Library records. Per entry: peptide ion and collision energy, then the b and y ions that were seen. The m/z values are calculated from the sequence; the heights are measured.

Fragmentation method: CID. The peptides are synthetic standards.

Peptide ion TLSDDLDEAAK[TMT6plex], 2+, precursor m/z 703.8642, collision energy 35
376.2757 1000 (y1) | 447.3128 990 (y2) | 518.3500 690 (y3)
762.4195 520 (y5) | 1031.4528 480 (b10) | 647.3926 400 (y4)
960.4156 350 (b9) | 596.7984 280 (y9²⁺) | 760.3359 230 (b7)
645.3090 220 (b6) | 889.3785 220 (b8) | 1192.5895 190 (y9)
532.2249 160 (b5) | 990.5305 150 (y7) | 875.5035 140 (y6)
1105.5575 110 (y8) | 653.3404 100 (y10²⁺) | 302.1711 40 (b3)
215.1390 30 (b2) | 417.1980 20 (b4) | 495.7689 20 (y7²⁺)

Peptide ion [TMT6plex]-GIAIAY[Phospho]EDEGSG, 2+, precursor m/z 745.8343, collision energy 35
655.4340 1000 (b5) | 898.4637 883 (b6) | 584.3969 804 (b4)
1271.5758 549 (b9) | 1027.5062 490 (b7) | 1142.5332 412 (b8)
593.2050 373 (y6) | 907.2717 294 (y8) | 836.2346 216 (y7)
400.2757 196 (b2) | 471.3128 157 (b3) | 1091.3928 157 (y10)
1020.3558 98 (y9) | 464.1623 78 (y5) | 1328.5973 78 (b10)
287.1917 59 (b1) | 349.1354 59 (y4) | 220.0928 20 (y3)

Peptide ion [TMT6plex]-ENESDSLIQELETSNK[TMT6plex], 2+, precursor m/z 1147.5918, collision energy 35
804.3573 1000 (b5) | 1490.8263 510 (y11) | 1117.5575 440 (b8)
1004.4734 370 (b7) | 920.5250 360 (y6) | 678.3984 340 (y4)
1177.6262 260 (y8) | 807.4410 240 (y5) | 1374.6586 230 (b10)
1290.7102 220 (y9) | 1616.7853 200 (b12) | 577.3507 190 (y3)
1245.6160 190 (b9) | 1049.5676 180 (y7) | 891.3893 170 (b6)
602.2983 150 (b3) | 1487.7427 140 (b11) | 376.2757 110 (y1)
1692.8854 90 (y13) | 490.3187 80 (y2) | 846.9463 70 (y13²⁺)
1403.7943 70 (y10) | 473.2557 60 (b2) | 803.4303 60 (y12²⁺)
1717.8330 60 (b13) | 689.3303 50 (b4) | 1605.8533 50 (y12)
359.2128 40 (b1) | 1935.9708 40 (y15) | 1821.9280 30 (y14)
1918.9080 30 (b15) | 702.4008 20 (y10²⁺) | 911.4676 20 (y14²⁺)
968.4891 20 (y15²⁺) | 645.8588 10 (y9²⁺) | 1804.8650 10 (b14)

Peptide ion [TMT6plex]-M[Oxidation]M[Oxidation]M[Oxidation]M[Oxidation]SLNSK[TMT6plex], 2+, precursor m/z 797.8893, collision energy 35
577.3507 1000 (y3) | 690.4348 964 (y4) | 463.3078 714 (y2)
777.4668 643 (y5) | 376.2757 571 (y1) | 377.2056 571 (b1)
1018.4279 393 (b6) | 1218.5730 393 (y8) | 671.2764 322 (b3)
1219.5028 322 (b8) | 924.5022 250 (y6) | 1071.5376 250 (y7)
1132.4708 250 (b7) | 609.7901 214 (y8²⁺) | 524.2410 179 (b2)
905.3438 143 (b5) | 462.7547 71 (y6²⁺) | 818.3118 71 (b4)

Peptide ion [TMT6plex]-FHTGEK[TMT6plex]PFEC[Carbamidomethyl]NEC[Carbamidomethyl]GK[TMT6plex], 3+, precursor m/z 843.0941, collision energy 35
1076.5033 1000 (b14²⁺) | 1007.4924 880 (y13²⁺) | 956.9685 750 (y12²⁺)
863.9365 690 (y10²⁺) | 766.4191 680 (b9²⁺) | 801.4092 510 (b5)
1369.6078 510 (y9) | 579.8372 490 (b6²⁺) | 996.4440 440 (y6)
593.3278 430 (y3) | 967.9772 430 (b12²⁺) | 903.4559 330 (b11²⁺)
377.2386 240 (b1) | 722.3704 230 (y4) | 514.2975 220 (b2)
701.8978 180 (b8²⁺) | 1158.6671 180 (b6) | 1125.4866 170 (y7)
433.2972 150 (y2) | 615.3452 140 (b3) | 376.2757 120 (y1)
685.3076 120 (y9²⁺) | 672.3667 100 (b4) | 928.4578 90 (y11²⁺)
628.3636 60 (b7²⁺) | 1047.9926 50 (b13²⁺) | 1272.5551 50 (y8)
836.4134 40 (y5) | 1531.8309 30 (b9) | 846.4344 20 (b10²⁺)
1402.7883 20 (b8) | 563.2469 10 (y7²⁺) | 1726.8657 10 (y10)

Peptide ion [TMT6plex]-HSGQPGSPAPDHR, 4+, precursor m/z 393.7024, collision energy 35
524.2576 1000 (y4) | 320.1742 720 (b4²⁺) | 262.6324 580 (y4²⁺)
440.7274 570 (b7²⁺) | 467.2305 570 (y9²⁺) | 312.1779 440 (y2)
639.3412 130 (b4) | 346.6774 120 (y6²⁺) | 427.2048 80 (y3)
511.2826 70 (b3) | 367.2291 40 (b1) | 256.1450 30 (b3²⁺)
595.2947 30 (y5) | 692.3475 30 (y6) | 156.5926 20 (y2²⁺)
175.1190 20 (y1) | 231.4540 20 (y6³⁺) | 397.2113 20 (b6²⁺)
489.2538 20 (b8²⁺) | 630.8121 20 (b11²⁺) | 227.6342 10 (b2²⁺)
298.1510 10 (y5²⁺) | 368.7006 10 (b5²⁺) | 418.7041 10 (y8²⁺)

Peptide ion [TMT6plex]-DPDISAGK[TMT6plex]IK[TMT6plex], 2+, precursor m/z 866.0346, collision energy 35
693.9397 1000 (y9²⁺) | 557.2769 190 (b3) | 587.8998 160 (y7²⁺)
1174.7924 140 (y7) | 345.1971 110 (b1) | 1386.8721 110 (y9)
376.2757 90 (y1) | 1061.7083 80 (y6) | 903.6392 60 (y4)
678.4004 50 (b9²⁺) | 489.3598 30 (y2) | 531.3578 30 (y6²⁺)
621.8583 30 (b8²⁺) | 670.3609 30 (b4) | 757.3929 30 (b5)
828.4301 30 (b6) | 974.6763 30 (y5) | 846.6177 20 (y3)
1242.7095 20 (b8) | 1355.7935 20 (b9) | 487.8418 10 (y5²⁺)